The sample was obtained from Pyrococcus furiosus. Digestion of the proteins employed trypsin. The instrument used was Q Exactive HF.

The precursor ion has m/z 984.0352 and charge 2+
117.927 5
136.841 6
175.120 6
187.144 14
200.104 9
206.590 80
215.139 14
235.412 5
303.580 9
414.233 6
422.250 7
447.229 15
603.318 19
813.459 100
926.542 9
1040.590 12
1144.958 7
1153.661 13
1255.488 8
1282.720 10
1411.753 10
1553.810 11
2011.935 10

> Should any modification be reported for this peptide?
Modifications to report: none.

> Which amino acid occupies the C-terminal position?
R = arginine.

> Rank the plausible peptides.
TLAQAAEELNIPLGVGSQR
Certainty: very high, 99%
Competing matches: -

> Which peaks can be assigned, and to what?
813.459 (y8); 603.318 (y6); 447.229 (y4); 215.139 (b2); 187.144 (a2); 1153.661 (y11); 1040.590 (y10); 1553.810 (y15); 1411.753 (y13); 1282.720 (y12); 200.104 (AQ internal); 926.542 (y9); 414.233 (b4); 175.120 (y1)